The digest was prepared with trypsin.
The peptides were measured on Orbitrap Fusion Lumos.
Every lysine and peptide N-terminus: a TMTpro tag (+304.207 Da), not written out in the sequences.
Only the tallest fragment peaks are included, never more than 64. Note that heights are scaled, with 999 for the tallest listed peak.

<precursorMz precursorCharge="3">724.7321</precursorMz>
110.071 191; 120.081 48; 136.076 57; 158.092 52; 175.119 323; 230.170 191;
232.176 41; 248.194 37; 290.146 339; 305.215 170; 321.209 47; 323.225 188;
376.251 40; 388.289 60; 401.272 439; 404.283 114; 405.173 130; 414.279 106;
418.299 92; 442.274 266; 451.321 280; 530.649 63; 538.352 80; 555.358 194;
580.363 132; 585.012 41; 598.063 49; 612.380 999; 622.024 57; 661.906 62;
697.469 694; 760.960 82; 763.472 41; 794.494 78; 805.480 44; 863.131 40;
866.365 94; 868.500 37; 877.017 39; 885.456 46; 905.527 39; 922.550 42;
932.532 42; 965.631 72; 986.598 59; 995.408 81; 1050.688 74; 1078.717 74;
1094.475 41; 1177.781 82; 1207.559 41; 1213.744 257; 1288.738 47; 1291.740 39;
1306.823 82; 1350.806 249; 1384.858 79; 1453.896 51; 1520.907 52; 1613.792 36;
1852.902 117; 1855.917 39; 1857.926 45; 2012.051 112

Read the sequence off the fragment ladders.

At charge 3+, a precursor m/z of 724.7321 gives a neutral mass of 2171.174 Da.

y ladder, starting at 19.018 for water plus a proton, read from the C-terminus:
y1 175.119: +156.101 = R
y2 290.146: +115.027 = D
y3 405.173: +115.027 = D
y(n) 866.365: +461.192 = a gap, left open
y(n) 995.408: +129.043 = E
y(n) 1094.475: +99.067 = V
y(n) 1207.559: +113.084 = L/I
Remainder from the last y ion to MH+: 964.62 = a gap, left open

b ladder as read from the N-terminus, with a proton (1.007) as the base:
b1 404.283: +403.276 = V with the terminal +304.21
b3 965.631: +561.348 = possibly E + K(+304.21)
b4 1078.717: +113.086 = L/I
b5 1177.781: +99.064 = V
b6 1306.823: +129.042 = E
b7 1453.896: +147.073 = F

b 1453.896 plus y 405.173 differs from the neutral mass plus two protons by 314.12 = possibly Q + W

Result: V[gap 561.348]LVEF[gap 314.12]DDR, incomplete where a mass is shown. I and L are not distinguished.

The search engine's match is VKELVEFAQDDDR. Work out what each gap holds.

561.348 Da is K[TMTpro]E, whose residues add up to 561.345.
314.12 Da is AQD, whose residues add up to 314.123.
The peptide's calculated mass is 2171.172 Da.

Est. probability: 0.99
What each peak is: {"175.119": "y1", "290.146": "y2", "405.173": "y3", "866.365": "y7", "995.408": "y8", "1094.475": "y9", "1207.559": "y10", "404.283": "b1", "965.631": "b3", "1078.717": "b4", "1177.781": "b5", "1306.823": "b6", "1453.896": "b7", "158.092": "y1-NH3", "120.081": "immonium F", "305.215": "intact tag"}